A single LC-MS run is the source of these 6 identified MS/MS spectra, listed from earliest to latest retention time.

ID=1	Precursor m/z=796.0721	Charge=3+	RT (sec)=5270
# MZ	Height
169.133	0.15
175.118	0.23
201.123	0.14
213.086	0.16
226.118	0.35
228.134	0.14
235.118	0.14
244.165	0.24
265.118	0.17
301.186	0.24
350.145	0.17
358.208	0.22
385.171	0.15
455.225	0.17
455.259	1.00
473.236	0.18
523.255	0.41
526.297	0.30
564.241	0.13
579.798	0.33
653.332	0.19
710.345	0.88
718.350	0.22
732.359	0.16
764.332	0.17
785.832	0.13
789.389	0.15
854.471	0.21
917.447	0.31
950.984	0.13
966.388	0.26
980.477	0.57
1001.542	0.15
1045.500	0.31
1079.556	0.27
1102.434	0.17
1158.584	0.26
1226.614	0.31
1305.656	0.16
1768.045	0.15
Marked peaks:
301.186,y3 +PGK
358.208,y4 +G
455.259,y5 +P
228.134,y5(2+)
526.297,y6 +A
854.471,y10
1001.542,y11 +F
473.236,b5
213.086,b2-NH3
385.171,b4-NH3
455.225,b5-H2O
226.118,internal APG
Ranked matches:
- QTTAAPTTGGLNGGSAFSGALAPGPGK (high)
Theoretical neutral mass: 2385.1925 Da; Error: +0.8 ppm

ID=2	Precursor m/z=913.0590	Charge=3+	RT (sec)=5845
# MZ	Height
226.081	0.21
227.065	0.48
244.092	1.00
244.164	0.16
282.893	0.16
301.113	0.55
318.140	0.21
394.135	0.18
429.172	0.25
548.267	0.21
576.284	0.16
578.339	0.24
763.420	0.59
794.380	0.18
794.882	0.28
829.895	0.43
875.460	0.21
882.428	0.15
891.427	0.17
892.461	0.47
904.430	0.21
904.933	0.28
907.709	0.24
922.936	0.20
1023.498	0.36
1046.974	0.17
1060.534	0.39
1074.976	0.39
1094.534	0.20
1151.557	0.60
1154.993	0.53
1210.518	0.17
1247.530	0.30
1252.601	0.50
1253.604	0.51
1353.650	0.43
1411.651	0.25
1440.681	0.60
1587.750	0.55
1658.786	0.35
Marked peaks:
578.339,y4
763.420,y6 +GQ
892.461,y7 +E
1023.498,y8 +M
1094.534,y9 +A
1151.557,y10 +G
576.284,y10(2+)
1252.601,y11 +T
1353.650,y12 +T
1440.681,y13 +S
1587.750,y14 +F
794.380,y14(2+)
1658.786,y15 +A
829.895,y15(2+)
922.936,y16(2+) +W
1074.976,y19(2+) +GSC[+57.0215]
1154.993,y20(2+) +C[+57.0215]
1247.530,y22(2+) +GQ
244.092,b2 +DQ
301.113,b3 +G
429.172,b4 +Q
1210.518,y21-NH3(2+)
226.081,b2-H2O
227.065,b2-NH3
794.882,y14(2+) M+1
1253.604,y11 M+1
Ranked matches:
- DQGQC[+57.0215]GSC[+57.0215]WAFSTTGAMEGQQFRK (very high)
Theoretical neutral mass: 2736.1479 Da; Error: +2.7 ppm

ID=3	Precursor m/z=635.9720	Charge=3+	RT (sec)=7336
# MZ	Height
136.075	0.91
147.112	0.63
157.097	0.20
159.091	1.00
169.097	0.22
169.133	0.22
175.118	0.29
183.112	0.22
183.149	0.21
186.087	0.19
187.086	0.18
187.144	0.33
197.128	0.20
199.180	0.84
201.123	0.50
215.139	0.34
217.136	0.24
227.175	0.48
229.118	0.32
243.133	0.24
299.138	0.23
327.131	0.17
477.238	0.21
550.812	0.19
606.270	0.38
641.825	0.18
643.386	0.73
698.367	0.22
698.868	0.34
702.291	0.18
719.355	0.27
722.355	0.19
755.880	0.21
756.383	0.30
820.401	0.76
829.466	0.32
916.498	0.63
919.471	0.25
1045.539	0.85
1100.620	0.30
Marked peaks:
147.112,y1 +K
606.270,y5
719.355,y6 +L
820.401,y7 +T
919.471,y8 +V
702.291,b6
327.131,b3-H2O
159.091,imm(W)
Ranked matches:
- ESQEEVVWVTLEDSQK (high)
Theoretical neutral mass: 1904.9004 Da; Error: -3.2 ppm

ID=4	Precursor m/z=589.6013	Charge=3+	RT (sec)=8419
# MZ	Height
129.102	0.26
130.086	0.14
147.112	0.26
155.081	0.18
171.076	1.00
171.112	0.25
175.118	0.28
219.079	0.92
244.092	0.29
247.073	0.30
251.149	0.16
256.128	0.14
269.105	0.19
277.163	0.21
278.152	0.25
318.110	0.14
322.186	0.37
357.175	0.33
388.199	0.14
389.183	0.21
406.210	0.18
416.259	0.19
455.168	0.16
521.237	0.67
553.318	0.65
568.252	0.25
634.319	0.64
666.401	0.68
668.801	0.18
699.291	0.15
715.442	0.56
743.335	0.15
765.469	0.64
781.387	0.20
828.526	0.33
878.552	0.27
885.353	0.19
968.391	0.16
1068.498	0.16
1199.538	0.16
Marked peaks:
147.112,y1 +K
278.152,y2 +M
406.210,y3 +Q
521.237,y4 +D
634.319,y5 +I
781.387,y6 +F
1068.498,y9 +ADT
1199.538,y10 +M
668.801,y11(2+) +H
247.073,b2 +DM
318.110,b3 +A
568.252,b5 +IH
699.291,b6 +M
885.353,b8 +AD
129.102,y1-H2O
130.086,y1-NH3
388.199,y3-H2O
389.183,y3-NH3
968.391,b9-H2O
219.079,a2
244.092,internal DQ
251.149,internal IH
269.105,internal HM
322.186,internal AIH
357.175,internal IDQ
455.168,internal HMAD
Ranked matches:
- DMAIHMADTFIDQMK (very high)
Theoretical neutral mass: 1765.7837 Da; Error: -0.9 ppm

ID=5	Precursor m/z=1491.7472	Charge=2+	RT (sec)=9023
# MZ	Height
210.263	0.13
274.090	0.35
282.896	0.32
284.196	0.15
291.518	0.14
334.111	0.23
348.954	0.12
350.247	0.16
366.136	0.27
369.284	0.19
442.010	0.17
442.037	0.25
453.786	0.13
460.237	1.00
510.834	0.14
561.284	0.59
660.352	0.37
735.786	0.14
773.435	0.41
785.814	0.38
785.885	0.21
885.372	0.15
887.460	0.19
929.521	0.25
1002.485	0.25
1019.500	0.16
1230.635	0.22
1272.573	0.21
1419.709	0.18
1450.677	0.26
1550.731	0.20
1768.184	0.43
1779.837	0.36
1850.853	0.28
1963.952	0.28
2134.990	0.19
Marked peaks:
460.237,y4
561.284,y5 +T
660.352,y6 +V
773.435,y7 +I
929.521,y9 +GV
1230.635,y11 +WD
1779.837,y16
1963.952,y18 +LA
284.196,b3 +ILG
1019.500,b10
Ranked matches:
- ILGLEGDASYLATEMSTWDGVIVTPSEK (high)
Theoretical neutral mass: 2981.4580 Da; Error: +7.3 ppm

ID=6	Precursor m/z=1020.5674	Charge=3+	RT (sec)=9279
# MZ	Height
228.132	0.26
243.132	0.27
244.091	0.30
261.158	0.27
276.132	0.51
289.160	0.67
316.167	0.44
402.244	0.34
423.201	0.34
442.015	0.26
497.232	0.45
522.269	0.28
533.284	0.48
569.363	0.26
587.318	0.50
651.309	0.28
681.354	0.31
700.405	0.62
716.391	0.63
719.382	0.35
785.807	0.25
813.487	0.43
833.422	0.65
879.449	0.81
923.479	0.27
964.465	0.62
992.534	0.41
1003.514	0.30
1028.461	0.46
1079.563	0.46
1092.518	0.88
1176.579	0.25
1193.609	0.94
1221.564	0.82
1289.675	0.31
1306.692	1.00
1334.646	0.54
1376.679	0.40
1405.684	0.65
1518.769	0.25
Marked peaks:
716.391,y6
879.449,y7 +Y
992.534,y8 +L
1079.563,y9 +S
1193.609,y10 +N
1306.692,y11 +L
316.167,b3 +LAM
587.318,b6 +LTG
700.405,b7 +I
813.487,b8 +L
1176.579,y10-NH3
1289.675,y11-NH3
Ranked matches:
- LAMLTGILLANGNISASILNSLYNENLVK (high)
Theoretical neutral mass: 3058.6737 Da; Error: +2.2 ppm

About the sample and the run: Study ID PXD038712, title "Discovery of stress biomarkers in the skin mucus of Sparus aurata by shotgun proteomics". This one is from Sparus aurata. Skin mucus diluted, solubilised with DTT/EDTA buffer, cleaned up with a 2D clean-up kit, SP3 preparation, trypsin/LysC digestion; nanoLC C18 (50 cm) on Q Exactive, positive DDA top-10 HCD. The sample: material: skin mucus; treatment: hypoxia. Proteolysis: trypsin. Measured on Q Exactive.